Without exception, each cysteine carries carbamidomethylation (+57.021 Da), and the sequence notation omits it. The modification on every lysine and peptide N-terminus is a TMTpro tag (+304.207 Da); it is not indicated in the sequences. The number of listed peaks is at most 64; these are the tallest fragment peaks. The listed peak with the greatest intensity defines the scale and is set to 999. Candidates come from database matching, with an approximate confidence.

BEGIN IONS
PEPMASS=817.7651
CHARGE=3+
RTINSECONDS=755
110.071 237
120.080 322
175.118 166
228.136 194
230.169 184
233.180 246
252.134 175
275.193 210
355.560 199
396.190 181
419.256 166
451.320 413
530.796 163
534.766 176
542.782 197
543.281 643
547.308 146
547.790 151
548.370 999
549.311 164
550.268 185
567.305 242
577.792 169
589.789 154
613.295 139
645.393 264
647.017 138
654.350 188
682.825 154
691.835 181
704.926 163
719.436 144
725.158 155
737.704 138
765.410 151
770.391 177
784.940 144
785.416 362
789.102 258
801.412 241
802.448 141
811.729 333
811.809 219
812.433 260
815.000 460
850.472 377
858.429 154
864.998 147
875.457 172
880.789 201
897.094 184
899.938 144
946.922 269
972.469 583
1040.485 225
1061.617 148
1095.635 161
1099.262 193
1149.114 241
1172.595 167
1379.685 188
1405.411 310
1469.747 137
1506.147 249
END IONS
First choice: FDSFGNLSSASAIMGNPK (0.99)
Modified residues: only the fixed ones
Chemical formula: C96[13C]14H173N23[15N]4O33S
Calculated mass: 2450.2761 Da
Precursor mass error: -1.1 ppm
Bond coverage: 10 of 17
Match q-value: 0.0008
Neutral mass: 2450.273 Da
Specificity: one end was not made by the enzyme
Residues the ladder does not order: F1-D2, L7-S8, S9-I13, G15-N16
Matched peaks: y1 = 451.320; y2 = 548.370; y4 = 719.436; y5 = 850.472; b2 = 567.305; b3 = 654.350; b4 = 801.412; b5 = 858.429; b6 = 972.469; b8 = 1172.595; y3-17 = 645.393; F immonium = 120.080

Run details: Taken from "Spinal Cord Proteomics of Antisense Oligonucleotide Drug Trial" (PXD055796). Source species: Homo sapiens. Experimental condition: run type: fraction series; material: spinal cord tissue; extract: high-pH reversed-phase peptide fraction; fraction: 23. Protease: trypsin. Instrument = Orbitrap Astral; fragmentation = HCD.